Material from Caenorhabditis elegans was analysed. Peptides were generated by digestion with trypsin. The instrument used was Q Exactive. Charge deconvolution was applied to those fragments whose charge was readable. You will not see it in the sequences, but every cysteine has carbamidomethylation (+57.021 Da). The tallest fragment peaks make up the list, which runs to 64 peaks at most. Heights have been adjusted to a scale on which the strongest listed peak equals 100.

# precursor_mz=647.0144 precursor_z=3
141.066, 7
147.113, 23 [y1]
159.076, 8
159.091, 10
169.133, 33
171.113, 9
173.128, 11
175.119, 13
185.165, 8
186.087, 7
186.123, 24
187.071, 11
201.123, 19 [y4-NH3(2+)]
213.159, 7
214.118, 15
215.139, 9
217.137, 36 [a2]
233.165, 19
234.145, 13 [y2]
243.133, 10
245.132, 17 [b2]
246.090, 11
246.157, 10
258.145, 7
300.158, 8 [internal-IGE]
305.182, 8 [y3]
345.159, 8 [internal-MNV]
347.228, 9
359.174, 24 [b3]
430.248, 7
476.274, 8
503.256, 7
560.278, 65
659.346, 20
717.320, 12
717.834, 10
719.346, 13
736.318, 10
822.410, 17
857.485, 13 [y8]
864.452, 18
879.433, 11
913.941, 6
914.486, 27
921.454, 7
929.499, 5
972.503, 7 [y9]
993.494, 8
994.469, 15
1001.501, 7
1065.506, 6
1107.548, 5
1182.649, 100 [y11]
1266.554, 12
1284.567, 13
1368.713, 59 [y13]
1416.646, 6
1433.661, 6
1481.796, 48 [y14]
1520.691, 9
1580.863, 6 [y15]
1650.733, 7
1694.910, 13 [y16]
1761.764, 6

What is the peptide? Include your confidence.
IMNVIGEPIDERGPIASK, near certain, 99%

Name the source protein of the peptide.
ATP synthase subunit beta, mitochondrial (atp-2, P46561), residues 153 to 170.